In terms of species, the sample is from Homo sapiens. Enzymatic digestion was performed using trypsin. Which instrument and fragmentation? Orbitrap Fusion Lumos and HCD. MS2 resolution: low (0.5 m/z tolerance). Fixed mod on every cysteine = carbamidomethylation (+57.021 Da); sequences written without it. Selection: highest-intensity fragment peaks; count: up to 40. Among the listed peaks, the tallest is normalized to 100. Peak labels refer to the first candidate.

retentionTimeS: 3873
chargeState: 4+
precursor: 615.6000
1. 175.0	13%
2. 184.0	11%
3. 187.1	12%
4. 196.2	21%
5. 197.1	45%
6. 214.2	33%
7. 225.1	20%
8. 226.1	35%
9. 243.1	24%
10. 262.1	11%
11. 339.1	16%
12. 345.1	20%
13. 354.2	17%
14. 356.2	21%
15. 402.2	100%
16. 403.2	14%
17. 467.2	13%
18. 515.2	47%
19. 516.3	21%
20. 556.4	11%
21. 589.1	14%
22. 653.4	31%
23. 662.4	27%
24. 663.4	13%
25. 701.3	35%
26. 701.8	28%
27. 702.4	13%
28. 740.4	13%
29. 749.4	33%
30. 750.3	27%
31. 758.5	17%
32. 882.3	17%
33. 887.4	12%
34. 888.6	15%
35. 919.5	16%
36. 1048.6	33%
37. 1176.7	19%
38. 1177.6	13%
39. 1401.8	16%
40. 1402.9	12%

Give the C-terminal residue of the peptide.
R = arginine.

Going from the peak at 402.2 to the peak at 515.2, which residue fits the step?
gap=113.0; residue=leucine or isoleucine (L/I); residue mass=113.1

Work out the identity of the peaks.
402.2,y4
515.2,y5
701.3,y13(2+)
1048.6,y10
749.4,y7
214.2,a2
662.4,y6
516.3,y5 isotope
356.2,b3
225.1,b2-NH3
345.1,y3
1176.7,y11
882.3,y16(2+)
919.5,y9
339.1,b3-NH3
1401.8,y13
589.1,y11(2+)
403.2,y4 isotope
1177.6,y11 isotope
467.2,b4-NH3
740.4,y20(3+)
663.4,y6 isotope
175.0,y1
1402.9,y13 isotope

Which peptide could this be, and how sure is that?
1) QLNQVNFTLPKKEGLSFLGGLR	99%

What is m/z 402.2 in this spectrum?
m/z 402.2 = y4; the last 4 residues (GGLR), charge 1+.

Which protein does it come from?
Rab11 family-interacting protein 1 (RAB11FIP1, Q6WKZ4), residues 285 to 306.

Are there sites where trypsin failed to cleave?
2, on the C-terminal side of K11 and K12.

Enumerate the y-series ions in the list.
y1, y3, y4, y5, y6, y7, y9, y10, y11, y13, y16 and y20.